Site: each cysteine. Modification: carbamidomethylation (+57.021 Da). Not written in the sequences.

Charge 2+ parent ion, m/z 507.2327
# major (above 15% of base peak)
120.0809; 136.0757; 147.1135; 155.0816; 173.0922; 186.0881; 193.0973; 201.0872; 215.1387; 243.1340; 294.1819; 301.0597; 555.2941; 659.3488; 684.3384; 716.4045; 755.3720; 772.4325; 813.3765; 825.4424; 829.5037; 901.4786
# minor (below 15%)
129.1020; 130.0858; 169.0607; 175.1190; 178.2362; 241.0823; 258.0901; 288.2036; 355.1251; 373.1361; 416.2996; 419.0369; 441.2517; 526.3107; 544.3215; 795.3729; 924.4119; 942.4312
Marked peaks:
y6 813.3765
a2 173.0922
b2 201.0872
y5 684.3384
y2 294.1819
Imm-F 120.0809
y1 147.1135
y4 555.2941
internal-EEN 373.1361
y7 942.4312
internal-EEN-H2O 355.1251
y3 441.2517
y1-H2O 129.1020
y6-H2O 795.3729
y1-NH3 130.0858
y7-H2O 924.4119
Call: AEEENFFK
Match confidence: 99%
Modifications: none | Chemical formula: C46H64N10O16 | Calculated mass: 1012.4502 Da | Error: +0.7 ppm | Intensity explained: 46%

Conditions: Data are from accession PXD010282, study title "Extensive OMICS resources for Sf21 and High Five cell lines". Species in the dataset: Spodoptera frugiperda and Trichoplusia ni. Conditions of this sample: strain: High Five; material: cells; extract: tryptic peptides, high pH reversed-phase prefractionated; method: MaxQuant Andromeda peak list, HCD FTMS. Protease for the digest: trypsin. Processing: isotope clusters collapsed and converted to charge 1; other peaks left as measured.